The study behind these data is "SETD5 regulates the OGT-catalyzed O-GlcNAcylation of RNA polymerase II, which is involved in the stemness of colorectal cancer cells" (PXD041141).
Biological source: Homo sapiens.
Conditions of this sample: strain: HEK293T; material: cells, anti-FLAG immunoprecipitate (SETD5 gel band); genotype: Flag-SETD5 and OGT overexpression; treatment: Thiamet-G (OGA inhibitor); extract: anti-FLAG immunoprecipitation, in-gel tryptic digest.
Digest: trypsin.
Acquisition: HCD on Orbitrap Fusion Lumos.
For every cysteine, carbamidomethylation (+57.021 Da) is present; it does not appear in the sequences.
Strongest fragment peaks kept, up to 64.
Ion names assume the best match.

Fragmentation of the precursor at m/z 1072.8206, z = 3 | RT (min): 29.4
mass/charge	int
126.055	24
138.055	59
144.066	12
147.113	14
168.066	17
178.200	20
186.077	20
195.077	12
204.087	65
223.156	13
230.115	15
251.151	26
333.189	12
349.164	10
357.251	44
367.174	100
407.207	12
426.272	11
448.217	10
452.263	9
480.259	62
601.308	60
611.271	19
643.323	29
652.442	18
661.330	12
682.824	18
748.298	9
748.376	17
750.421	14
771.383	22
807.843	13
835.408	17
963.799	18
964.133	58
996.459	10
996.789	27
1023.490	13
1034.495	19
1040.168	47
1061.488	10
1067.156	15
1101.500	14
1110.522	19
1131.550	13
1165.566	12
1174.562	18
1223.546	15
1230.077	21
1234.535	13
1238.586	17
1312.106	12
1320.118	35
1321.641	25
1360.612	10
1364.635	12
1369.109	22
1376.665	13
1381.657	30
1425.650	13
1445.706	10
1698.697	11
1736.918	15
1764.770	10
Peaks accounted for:
147.113	y(1)
357.251	y(3)
750.421	y(6)
1165.566	y(10)
1223.546	y(22)++
1369.109	y(24)++
1425.650	y(25)++
996.459	y(26)+++
230.115	b(2)
367.174	b(3)
480.259	b(4)
643.323	b(5)
771.383	b(6)
1101.500	b(9)
426.272	y(4)-H3PO4
652.442	y(6)-H3PO4
1174.562	y(22)-H3PO4++
1238.586	y(23)-H3PO4++
1320.118	y(24)-H3PO4++
1376.665	y(25)-H3PO4++
349.164	b(3)-H2O
452.263	a(4)
1040.168	prec-H3PO4+++
1067.156	prec-NH3+++
223.156	internal HL-CO
251.151	internal HL
996.789	y(26)+++ isotope
Peptide: TQHLYQSNENSSSSSICKDNADLLS(+79.97)PLK, probability 90%
Mods: phosphorylation on S25 | Formula: C130H211N38O53PS | Precursor mass error: -1.3 ppm | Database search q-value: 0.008 | Precursor neutral mass: 3215.440 Da | Stretches of unproven order: T1-Q2, S7-E9, N10-K18, D19-D22, L23-S25, P26-L27